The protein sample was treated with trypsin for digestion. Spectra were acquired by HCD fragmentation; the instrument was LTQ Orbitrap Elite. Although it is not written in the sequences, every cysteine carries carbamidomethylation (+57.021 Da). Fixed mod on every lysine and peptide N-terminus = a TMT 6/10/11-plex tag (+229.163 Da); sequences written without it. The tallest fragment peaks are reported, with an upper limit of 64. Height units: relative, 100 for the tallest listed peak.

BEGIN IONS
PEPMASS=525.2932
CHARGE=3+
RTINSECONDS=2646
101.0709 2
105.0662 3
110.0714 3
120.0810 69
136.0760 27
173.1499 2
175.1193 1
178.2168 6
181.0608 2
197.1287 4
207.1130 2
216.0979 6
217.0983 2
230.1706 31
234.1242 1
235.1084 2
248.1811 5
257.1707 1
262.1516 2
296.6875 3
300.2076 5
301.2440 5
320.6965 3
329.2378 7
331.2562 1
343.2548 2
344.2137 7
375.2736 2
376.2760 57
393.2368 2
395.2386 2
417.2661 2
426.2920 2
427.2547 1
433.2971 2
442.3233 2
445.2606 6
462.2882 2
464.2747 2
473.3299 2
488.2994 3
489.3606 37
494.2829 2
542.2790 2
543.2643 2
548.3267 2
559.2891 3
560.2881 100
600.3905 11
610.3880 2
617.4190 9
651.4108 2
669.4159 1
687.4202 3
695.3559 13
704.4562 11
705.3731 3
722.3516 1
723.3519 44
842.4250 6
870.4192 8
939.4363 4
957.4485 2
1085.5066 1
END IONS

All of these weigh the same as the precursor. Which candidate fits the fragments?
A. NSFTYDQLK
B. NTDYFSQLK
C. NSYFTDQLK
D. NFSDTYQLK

B

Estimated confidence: firm, 99%
Ions assigned:
b3 560.2881
imm(F) 120.0810
y1 376.2760
b4 723.3519
y2 489.3606
whole tag 230.1706
imm(Y) 136.0760
a4 695.3559
y4 704.4562
y3-NH3 600.3905
y3 617.4190
b5 870.4192
b1 344.2137
b2 445.2606
int SQ 216.0979
a5 842.4250
b6-H2O 939.4363
y4-NH3 687.4202
b3-NH3 543.2643
a2 417.2661
int FS 235.1084
b6 957.4485
b3-H2O 542.2790
int FS-H2O 217.0983
imm(Q) 101.0709
int FS-CO 207.1130
b2-H2O 427.2547
b7 1085.5066